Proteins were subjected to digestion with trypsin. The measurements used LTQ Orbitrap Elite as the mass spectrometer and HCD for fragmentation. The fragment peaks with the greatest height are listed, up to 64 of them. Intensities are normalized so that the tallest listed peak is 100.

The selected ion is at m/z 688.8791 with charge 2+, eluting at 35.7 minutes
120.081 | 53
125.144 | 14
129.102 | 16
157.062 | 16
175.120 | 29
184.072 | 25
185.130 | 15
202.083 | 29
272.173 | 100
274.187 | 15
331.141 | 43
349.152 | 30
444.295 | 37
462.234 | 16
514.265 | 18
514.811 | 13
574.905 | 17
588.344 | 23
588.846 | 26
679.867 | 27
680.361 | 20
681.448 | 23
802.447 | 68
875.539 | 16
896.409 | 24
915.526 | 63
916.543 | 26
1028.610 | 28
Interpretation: (cam)-GSFLIDKDGIVR (moderate, 70%); else something unlisted (very low, 30%)
Ion assignments: y1 = 175.120, y2 = 274.187, y4 = 444.295, y7 = 802.447, y8 = 915.526, y9 = 1028.610, y9^2 = 514.811, y10^2 = 588.344, b2 = 202.083, b3 = 349.152, b4 = 462.234, b2-18 = 184.072, b3-18 = 331.141, p-18^2 = 679.867, p-17^2 = 680.361, immonium F = 120.081, y10^2+i = 588.846